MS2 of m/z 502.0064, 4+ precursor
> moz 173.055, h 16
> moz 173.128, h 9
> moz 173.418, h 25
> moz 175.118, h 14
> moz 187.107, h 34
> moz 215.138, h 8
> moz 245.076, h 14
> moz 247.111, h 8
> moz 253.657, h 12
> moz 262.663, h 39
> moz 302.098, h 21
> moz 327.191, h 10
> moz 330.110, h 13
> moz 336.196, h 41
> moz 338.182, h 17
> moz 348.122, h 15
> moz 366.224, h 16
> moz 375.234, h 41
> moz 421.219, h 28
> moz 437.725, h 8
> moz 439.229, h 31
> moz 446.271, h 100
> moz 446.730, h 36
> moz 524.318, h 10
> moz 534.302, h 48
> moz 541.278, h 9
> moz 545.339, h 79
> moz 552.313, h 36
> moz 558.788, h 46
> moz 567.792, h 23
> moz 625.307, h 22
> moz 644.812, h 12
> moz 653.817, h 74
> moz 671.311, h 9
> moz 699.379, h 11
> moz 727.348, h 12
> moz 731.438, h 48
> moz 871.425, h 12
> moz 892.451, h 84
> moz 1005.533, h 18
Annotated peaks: 175.118 [y1], 375.234 [y3], 446.271 [y4], 545.339 [y5], 731.438 [y6], 366.224 [y6^2+], 892.451 [y7], 446.730 [y7^2+], 1005.533 [y8], 567.792 [y9^2+], 625.307 [y10^2+], 653.817 [y11^2+], 727.348 [y12^2+], 338.182 [b3], 439.229 [b4], 552.313 [b5], 699.379 [b6], 871.425 [b8], 437.725 [y7-H2O^2+], 558.788 [y9-H2O^2+], 644.812 [y11-H2O^2+], 421.219 [b4-H2O], 534.302 [b5-H2O], 173.128 [a2], 524.318 [a5], 173.055 [GD internal], 215.138 [TL internal], 245.076 [DE internal], 302.098 [GDE internal], 348.122 [C[Carboxymethyl]K[Carboxymethyl] internal]
Leading candidate: SLHTLFGDELC[Carboxymethyl]K[Carboxymethyl]VASLR
ID confidence: medium, 75%
Other contenders: none in contention
Measured neutral mass: 2003.996 Da

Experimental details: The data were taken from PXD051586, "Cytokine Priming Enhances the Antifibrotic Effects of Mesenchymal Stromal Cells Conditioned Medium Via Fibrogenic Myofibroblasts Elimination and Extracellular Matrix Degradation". The sample analysed here came from Homo sapiens. Conditioned medium concentrated on 3 kDa filters, protein quantified by Bradford, trypsin digestion; label-free LC-MS/MS on Ultimate 3000 HPLC with Orbitrap Fusion; Mascot search against human SwissProt. Experimental condition: strain: adipose-derived mesenchymal stromal cells; material: conditioned medium; treatment: none (resting); extract: proteins retained on 3 kDa filter. The proteins underwent trypsin digestion. These spectra were measured on Orbitrap Fusion.